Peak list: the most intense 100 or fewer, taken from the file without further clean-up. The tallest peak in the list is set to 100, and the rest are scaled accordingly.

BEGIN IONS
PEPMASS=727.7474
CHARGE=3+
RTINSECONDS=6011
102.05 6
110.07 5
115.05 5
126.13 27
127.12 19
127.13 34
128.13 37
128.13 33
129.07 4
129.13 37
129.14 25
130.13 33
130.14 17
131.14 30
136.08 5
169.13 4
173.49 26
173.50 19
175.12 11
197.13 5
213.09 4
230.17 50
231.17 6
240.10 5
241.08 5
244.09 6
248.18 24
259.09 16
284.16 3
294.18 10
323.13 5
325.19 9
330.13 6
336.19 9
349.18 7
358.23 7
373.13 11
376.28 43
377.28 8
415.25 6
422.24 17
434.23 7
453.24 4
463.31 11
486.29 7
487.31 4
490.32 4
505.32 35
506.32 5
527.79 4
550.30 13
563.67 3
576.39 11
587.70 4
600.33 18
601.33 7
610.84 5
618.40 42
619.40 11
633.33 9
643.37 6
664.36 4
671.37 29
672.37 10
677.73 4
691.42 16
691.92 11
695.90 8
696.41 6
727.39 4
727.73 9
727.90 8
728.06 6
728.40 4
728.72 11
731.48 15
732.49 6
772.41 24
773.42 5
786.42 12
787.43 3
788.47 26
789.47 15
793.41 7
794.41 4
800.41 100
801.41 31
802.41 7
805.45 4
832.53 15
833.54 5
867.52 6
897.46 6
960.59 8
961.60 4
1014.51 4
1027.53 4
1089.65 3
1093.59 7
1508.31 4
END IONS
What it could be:
  [TMT6plex]-QGANAEPPVQQTLLEK[TMT6plex] | 99%
Theoretical neutral mass: 2180.2207 Da | Bond coverage: 14 of 15 | Neutral mass: 2180.220 Da
What each peak is: y1 = 376.28, y2 = 505.32, y3 = 618.40, y4 = 731.48, y5 = 832.53, y6 = 960.59, y10^2 = 691.42, b1 = 358.23, b2 = 415.25, b3 = 486.29, b4 = 600.33, b5 = 671.37, b6 = 800.41, b7 = 897.46, b9 = 1093.59, y2-H2O = 487.31, a5 = 643.37, a6 = 772.41, int. PPV = 294.18, int. PVQ = 325.19, int. PPVQ = 422.24, int. PVQQ = 453.24, int. PPVQQ = 550.30, E immonium = 102.05, intact tag = 230.17, reporter ion = 126.13, reporter ion = 127.12, reporter ion = 127.13, reporter ion = 128.13, reporter ion = 128.13, reporter ion = 129.13, reporter ion = 129.14, reporter ion = 130.13, reporter ion = 130.14, reporter ion = 131.14, intact tag iso1 = 231.17, y1 iso1 = 377.28, y2 iso1 = 506.32, b4 iso1 = 601.33, y3 iso1 = 619.40, b5 iso1 = 672.37, y10^2 iso1 = 691.92, y4 iso1 = 732.49, a6 iso1 = 773.42, b6 iso1 = 801.41, b6 iso2 = 802.41, y6 iso1 = 961.60

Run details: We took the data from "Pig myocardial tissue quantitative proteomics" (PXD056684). The specimen is from Sus scrofa domesticus. Sample conditions: strain: Large White; material: myocardial tissue. Proteins were subjected to digestion with trypsin. Instrument: Orbitrap Fusion, HCD.